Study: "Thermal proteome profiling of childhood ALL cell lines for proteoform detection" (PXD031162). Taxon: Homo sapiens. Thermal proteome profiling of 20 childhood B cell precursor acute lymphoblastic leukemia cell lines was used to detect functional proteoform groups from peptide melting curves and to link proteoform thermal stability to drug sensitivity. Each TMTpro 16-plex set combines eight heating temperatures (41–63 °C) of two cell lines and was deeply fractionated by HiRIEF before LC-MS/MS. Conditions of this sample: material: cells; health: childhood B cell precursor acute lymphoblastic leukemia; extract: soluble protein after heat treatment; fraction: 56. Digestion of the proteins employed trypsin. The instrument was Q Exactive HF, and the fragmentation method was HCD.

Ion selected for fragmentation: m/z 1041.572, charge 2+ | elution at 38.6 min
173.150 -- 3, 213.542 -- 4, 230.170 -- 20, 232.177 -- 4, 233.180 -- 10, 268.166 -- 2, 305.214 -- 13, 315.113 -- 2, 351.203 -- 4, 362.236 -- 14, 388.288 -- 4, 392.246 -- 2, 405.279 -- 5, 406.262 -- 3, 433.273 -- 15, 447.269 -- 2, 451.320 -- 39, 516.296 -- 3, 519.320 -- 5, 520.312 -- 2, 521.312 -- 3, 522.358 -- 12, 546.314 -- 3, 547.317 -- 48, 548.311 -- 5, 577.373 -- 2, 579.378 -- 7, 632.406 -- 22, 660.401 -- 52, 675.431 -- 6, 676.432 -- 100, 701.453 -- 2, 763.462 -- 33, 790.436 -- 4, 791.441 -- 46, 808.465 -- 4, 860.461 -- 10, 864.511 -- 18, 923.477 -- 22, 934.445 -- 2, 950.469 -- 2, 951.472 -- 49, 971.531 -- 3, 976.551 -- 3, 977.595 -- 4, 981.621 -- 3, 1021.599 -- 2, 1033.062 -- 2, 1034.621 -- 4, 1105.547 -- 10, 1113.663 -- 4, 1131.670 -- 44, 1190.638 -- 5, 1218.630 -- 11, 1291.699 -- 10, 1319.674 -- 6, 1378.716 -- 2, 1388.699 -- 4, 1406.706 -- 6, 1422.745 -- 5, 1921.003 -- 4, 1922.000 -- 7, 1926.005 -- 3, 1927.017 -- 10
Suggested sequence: [+304.2071]-GANIMC[+57.0215]PGLTSPGAK[+304.2071], 0.99
Modified residues: a TMTpro tag on the N-terminus, carbamidomethylation on C6 and a TMTpro tag on K15 | Formula: C77[13C]14H154N20[15N]4O26S2 | Intensity explained: 82% | Bond coverage: 14 of 14 | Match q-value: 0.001 | Observed mass: 2081.129 Da | Cleavage: one end was not made by the enzyme | Order taken from the database: none
Interpreted peaks: [(268.166, "int(PGL)"), (305.214, "tag ion"), (315.113, "int(C[+57.0215]PG)"), (362.236, "b1"), (405.279, "a2"), (433.273, "b2"), (451.320, "y1"), (519.320, "a3"), (522.358, "y2"), (547.317, "b3"), (579.378, "y3"), (632.406, "a4"), (660.401, "b4"), (676.432, "y4"), (763.462, "y5"), (791.441, "b5"), (864.511, "y6"), (923.477, "a6"), (934.445, "b6-NH3"), (951.472, "b6"), (977.595, "y7"), (1033.062, "precursor-NH3^2"), (1034.621, "y8"), (1105.547, "b8"), (1113.663, "y9-H2O"), (1131.670, "y9"), (1190.638, "a9"), (1218.630, "b9"), (1291.699, "y10"), (1319.674, "b10"), (1378.716, "a11"), (1388.699, "b11-H2O"), (1406.706, "b11"), (1422.745, "y11")]